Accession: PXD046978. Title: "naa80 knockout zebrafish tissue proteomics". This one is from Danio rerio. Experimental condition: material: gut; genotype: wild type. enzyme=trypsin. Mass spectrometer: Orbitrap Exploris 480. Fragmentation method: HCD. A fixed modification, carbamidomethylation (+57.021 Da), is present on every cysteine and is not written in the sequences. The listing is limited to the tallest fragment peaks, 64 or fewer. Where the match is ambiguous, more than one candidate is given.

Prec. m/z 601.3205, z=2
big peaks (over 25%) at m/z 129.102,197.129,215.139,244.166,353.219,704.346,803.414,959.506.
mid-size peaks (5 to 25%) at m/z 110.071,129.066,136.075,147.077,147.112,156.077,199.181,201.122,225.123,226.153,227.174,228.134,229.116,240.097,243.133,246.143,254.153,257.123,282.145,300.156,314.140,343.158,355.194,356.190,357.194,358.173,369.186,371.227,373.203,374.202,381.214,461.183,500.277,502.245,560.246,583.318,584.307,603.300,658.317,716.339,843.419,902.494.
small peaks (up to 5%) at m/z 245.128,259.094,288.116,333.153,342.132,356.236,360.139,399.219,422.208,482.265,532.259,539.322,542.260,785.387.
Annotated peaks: 215.139 -> a2, 803.414 -> y7, 959.506 -> y9, 704.346 -> y6, 244.166 -> y2, 129.102 -> y1-H2O, 225.123 -> b2-H2O, 603.300 -> y5, 381.214 -> b4-H2O, 300.156 -> b3, 243.133 -> b2, 355.194 -> y3-H2O, 282.145 -> b3-H2O, 373.203 -> y3, 371.227 -> a4, 902.494 -> y8, 226.153 -> y2-H2O, 201.122 -> internal VT, 502.245 -> y4, 147.112 -> y1, 399.219 -> b4, 342.132 -> internal TEE-H2O, 360.139 -> internal TEE, 259.094 -> internal EE
Possible identities:
- EIGVVTTEEPK | 99%
Formula: C52H88N12O20 | Mass error: +2.2 ppm | Intensity explained: 64% | Bonds covered: 9 of 10 | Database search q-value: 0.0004 | Protein's organism: Danio rerio | Specificity: one end was not made by the enzyme | Residues whose order the peaks leave open: E1-I2